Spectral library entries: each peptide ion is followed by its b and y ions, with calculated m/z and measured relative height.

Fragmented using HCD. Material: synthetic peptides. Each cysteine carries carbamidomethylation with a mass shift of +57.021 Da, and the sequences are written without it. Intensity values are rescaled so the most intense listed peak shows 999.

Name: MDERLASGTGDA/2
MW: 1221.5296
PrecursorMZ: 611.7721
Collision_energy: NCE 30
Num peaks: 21
205.082 515 y2
247.075 272 b2
262.103 212 y3
363.151 91 y4
376.117 151 b3
420.173 91 y5
430.700 61 b8(2+)
481.224 61 b9(2+)
507.205 151 y6
509.735 61 b10(2+)
532.218 212 b4
567.248 151 b11(2+)
645.302 212 b5
716.340 999 b6
803.372 605 b7
847.427 121 y9
961.441 484 b9
976.469 121 y10
1018.462 394 b10
1091.496 182 y11
1133.489 182 b11

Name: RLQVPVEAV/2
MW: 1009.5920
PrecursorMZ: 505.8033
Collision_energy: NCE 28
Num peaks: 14
118.086 220 y1
189.123 310 y2
249.163 20 b4(2+)
297.690 270 b5(2+)
318.166 30 y3
347.224 60 b6(2+)
398.251 60 b3
411.745 90 b7(2+)
447.264 50 b8(2+)
497.319 559 b4
514.287 90 y5
693.441 490 b6
822.483 999 b7
893.520 320 b8

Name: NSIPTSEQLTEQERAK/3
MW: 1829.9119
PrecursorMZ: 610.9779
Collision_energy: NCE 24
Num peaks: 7
202.082 50 b2
315.166 100 b3
659.833 10 y11(2+)
710.357 20 y12(2+)
758.884 999 y13(2+)
815.426 80 y14(2+)
858.942 10 y15(2+)

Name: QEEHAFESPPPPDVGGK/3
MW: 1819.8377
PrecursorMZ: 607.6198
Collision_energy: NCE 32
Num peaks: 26
147.113 40 y1
204.134 20 y2
258.108 20 b2
261.156 60 y3
298.127 10 b5(2+)
335.182 190 y7(2+)
360.224 180 y4
371.661 10 b6(2+)
383.708 420 y8(2+)
387.151 20 b3
432.235 569 y9(2+)
436.183 30 b7(2+)
475.251 40 y5
479.699 50 b8(2+)
524.210 40 b4
528.225 50 b9(2+)
572.304 270 y6
576.751 20 b10(2+)
595.247 130 b5
669.357 999 y7
742.315 80 b6
766.409 889 y8
863.462 210 y9
871.358 70 b7
950.494 30 y10
958.390 180 b8

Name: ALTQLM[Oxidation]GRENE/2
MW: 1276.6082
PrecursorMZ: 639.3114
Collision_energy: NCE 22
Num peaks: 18
185.128 200 b2
262.103 86 y2
286.176 114 b3
391.146 57 y3
414.235 114 b4
496.727 143 y8(2+)
527.319 143 b5
547.247 999 y4
565.785 257 b10(2+)
603.793 57 y10(2+)
604.269 285 y5
674.354 114 b6
751.304 314 y6
864.388 257 y7
887.477 57 b8
992.447 114 y8
1016.519 57 b9
1093.494 143 y9